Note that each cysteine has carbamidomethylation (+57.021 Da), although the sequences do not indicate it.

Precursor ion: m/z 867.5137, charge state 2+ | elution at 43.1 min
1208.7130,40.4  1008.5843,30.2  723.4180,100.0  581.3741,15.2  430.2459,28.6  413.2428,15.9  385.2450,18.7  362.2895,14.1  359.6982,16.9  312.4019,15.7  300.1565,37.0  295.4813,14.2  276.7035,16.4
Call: LEGLLSLATLPPVPWK
Conf.: highly likely
Mods: none; Chemical formula: C84H136N18O21; Calculated mass: 1733.0127 Da; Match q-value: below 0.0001; Protein match: PilZ domain-containing protein (MXAN_5615, Q1D0R9); Residues: 284-299; Precursor neutral mass: 1733.013 Da
Peak assignments:
1208.7130,40.4(y11)  1008.5843,30.2(y9)  723.4180,100.0(y6)  581.3741,15.2(?)  430.2459,28.6(y3)  413.2428,15.9(b4)  385.2450,18.7(a4)  362.2895,14.1(?)  359.6982,16.9(?)  312.4019,15.7(?)  300.1565,37.0(b3)  295.4813,14.2(?)  276.7035,16.4(?)

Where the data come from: Sampled organism(s): Myxococcus xanthus DK 1622. Conditions of this sample: strain: DK1622 background; material: cells. The proteins had been digested by trypsin. The peptide ions were fragmented by HCD; the mass spectrometer was Orbitrap Exploris 480.